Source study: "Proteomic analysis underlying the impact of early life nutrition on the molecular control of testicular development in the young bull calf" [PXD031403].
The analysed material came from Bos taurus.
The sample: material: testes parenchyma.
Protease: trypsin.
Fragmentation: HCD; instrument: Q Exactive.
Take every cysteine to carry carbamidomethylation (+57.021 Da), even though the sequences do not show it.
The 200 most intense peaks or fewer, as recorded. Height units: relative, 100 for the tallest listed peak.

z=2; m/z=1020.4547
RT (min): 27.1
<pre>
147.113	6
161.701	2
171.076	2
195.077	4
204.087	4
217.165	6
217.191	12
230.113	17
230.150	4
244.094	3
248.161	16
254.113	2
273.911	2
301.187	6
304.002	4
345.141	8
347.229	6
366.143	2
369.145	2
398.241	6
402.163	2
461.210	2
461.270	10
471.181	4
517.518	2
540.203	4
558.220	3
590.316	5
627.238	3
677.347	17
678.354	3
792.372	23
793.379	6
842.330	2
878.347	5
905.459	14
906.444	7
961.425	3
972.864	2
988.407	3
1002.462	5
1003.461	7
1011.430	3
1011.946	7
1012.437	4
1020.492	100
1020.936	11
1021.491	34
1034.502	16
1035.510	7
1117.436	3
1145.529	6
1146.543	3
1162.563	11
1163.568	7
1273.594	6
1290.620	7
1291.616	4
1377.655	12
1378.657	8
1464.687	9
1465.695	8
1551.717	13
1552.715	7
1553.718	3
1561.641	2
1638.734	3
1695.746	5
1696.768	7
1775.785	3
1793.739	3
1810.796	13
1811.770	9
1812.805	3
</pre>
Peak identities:
- 147.11: y1 +K
- 248.16: y2 +T
- 347.23: y3 +V
- 461.27: y4 +N
- 590.32: y5 +E
- 677.35: y6 +S
- 792.37: y7 +D
- 905.46: y8 +L
- 1034.50: y9 +E
- 1162.56: y10 +Q
- 1290.62: y11 +Q
- 1377.66: y12 +S
- 1464.69: y13 +S
- 1551.72: y14 +S
- 1638.73: y15 +S
- 1810.80: y17 +DG
- 230.11: b2 +TQ
- 345.14: b3 +D
- 402.16: b4 +G
- 878.35: b9
- 230.15: y2-H2O
- 1145.53: y10-NH3
- 1273.59: y11-NH3
- 961.43: y18-NH3++
- 471.18: b5-H2O
- 558.22: b6-H2O
- 988.41: b10-H2O
- 1117.44: b11-H2O
- 1561.64: b15-H2O
- 1011.95: precursor-NH3++
- 244.09: int. QD
- 678.35: y6 iso1
- 793.38: y7 iso1
- 1035.51: y9 iso1
- 1163.57: y10 iso1
- 1291.62: y11 iso1
- 1378.66: y12 iso1
- 1465.70: y13 iso1
- 1552.72: y14 iso1
- 1553.72: y14 iso2
Candidate: TQDGSSSSQQELDSENVTK (0.99)
Modifications: none
Calculated monoisotopic mass: 2038.8927 Da
Error: +1.1 ppm
Matched intensity: 53%
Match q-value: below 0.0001
Organism: Bos taurus
Measured neutral mass: 2038.895 Da
Residues whose order the peaks leave open: T1-Q2